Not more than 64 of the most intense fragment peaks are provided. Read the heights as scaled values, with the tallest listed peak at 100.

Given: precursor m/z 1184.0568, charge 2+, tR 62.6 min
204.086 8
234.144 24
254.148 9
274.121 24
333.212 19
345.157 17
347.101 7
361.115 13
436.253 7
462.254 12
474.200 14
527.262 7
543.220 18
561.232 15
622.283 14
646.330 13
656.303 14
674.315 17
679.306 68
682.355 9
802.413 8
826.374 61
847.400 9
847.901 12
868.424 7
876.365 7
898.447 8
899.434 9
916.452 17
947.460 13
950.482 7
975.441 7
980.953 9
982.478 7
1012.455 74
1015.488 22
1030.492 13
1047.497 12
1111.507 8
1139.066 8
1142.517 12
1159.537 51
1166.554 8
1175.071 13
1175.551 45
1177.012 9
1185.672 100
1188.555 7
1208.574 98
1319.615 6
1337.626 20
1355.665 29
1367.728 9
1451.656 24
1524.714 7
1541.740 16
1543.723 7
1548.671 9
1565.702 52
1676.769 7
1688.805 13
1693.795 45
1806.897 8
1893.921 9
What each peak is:
| m/z | ion |
|---|---|
| 234.144 | y2 |
| 333.212 | y3 |
| 462.254 | y4 |
| 622.283 | y5 |
| 679.306 | y6 |
| 826.374 | y7 |
| 1012.455 | y8 |
| 1208.574 | y10 |
| 1337.626 | y11 |
| 1451.656 | y12 |
| 1565.702 | y13 |
| 1693.795 | y14 |
| 847.400 | y14++ |
| 1893.921 | y16 |
| 947.460 | y16++ |
| 1047.497 | y18++ |
| 274.121 | b2 |
| 345.157 | b3 |
| 474.200 | b4 |
| 561.232 | b5 |
| 674.315 | b6 |
| 802.413 | b7 |
| 916.452 | b8 |
| 1030.492 | b9 |
| 1159.537 | b10 |
| 1355.665 | b12 |
| 1541.740 | b13 |
| 1688.805 | b14 |
| 1319.615 | y11-H2O |
| 1548.671 | y13-NH3 |
| 1676.769 | y14-NH3 |
| 543.220 | b5-H2O |
| 656.303 | b6-H2O |
| 898.447 | b8-H2O |
| 899.434 | b8-NH3 |
| 1142.517 | b10-NH3 |
| 1524.714 | b13-NH3 |
| 1175.551 | precursor-NH3++ |
| 347.101 | internal-GC[Carbamidomethyl]E |
| 361.115 | internal-C[Carbamidomethyl]AE |
| 847.901 | y14++ isotope |
Assignment: LC[Carbamidomethyl]AESIKNNEPVWFGC[Carbamidomethyl]EVSK
Probability correct: 0.99
Modified residues: carbamidomethylation on C2 and carbamidomethylation on C16
Calculated mass: 2366.1035 Da
Error: -1.9 ppm
Intensity explained: 76%
Bond coverage: 16 of 19
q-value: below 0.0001
Protein match: Bleomycin hydrolase (100117484, A0A7M7H9Q7)
Position in protein: 314-333
Order not shown by the fragments: L1-C2, P11-V12, S19-K20

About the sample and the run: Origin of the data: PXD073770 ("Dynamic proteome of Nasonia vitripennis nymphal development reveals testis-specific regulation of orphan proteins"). The biological material was derived from Nasonia vitripennis. Digestion: trypsin. Instrument = Q Exactive HF.